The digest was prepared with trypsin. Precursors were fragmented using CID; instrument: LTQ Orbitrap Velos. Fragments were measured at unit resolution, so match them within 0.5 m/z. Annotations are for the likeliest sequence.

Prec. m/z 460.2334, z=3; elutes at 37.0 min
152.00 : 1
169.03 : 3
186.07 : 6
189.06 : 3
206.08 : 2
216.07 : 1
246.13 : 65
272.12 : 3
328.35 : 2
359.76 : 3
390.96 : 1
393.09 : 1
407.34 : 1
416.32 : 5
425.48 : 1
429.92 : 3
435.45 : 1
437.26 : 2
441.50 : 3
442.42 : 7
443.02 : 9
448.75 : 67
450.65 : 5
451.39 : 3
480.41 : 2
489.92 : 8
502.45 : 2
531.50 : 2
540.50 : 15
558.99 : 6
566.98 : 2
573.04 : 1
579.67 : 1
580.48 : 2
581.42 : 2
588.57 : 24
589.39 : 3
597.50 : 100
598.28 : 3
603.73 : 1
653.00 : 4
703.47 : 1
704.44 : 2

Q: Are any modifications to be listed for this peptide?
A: Negative.

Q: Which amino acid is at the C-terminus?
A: Arginine, written R.

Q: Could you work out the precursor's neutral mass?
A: The expression (m/z − 1.00728) × 3 evaluates to 1377.678 Da.

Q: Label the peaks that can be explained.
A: 246.13 -> y2 +AR, 581.42 -> y5 +TSF, 359.76 -> y6(2+) +H, 416.32 -> y7(2+) +L, 489.92 -> y8(2+) +F, 540.50 -> y9(2+) +T, 597.50 -> y10(2+) +N, 186.07 -> b2 +GQ, 588.57 -> y10-18(2+), 169.03 -> b2-17

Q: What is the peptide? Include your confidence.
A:
1. GQNTFLHTSFAR - secure, 99%

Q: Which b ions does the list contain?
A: b2.

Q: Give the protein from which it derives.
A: Ribonuclease A-domain domain-containing protein (A0A8D0QDF8), residues 64 to 75; it is shared, with other genes numbering 2.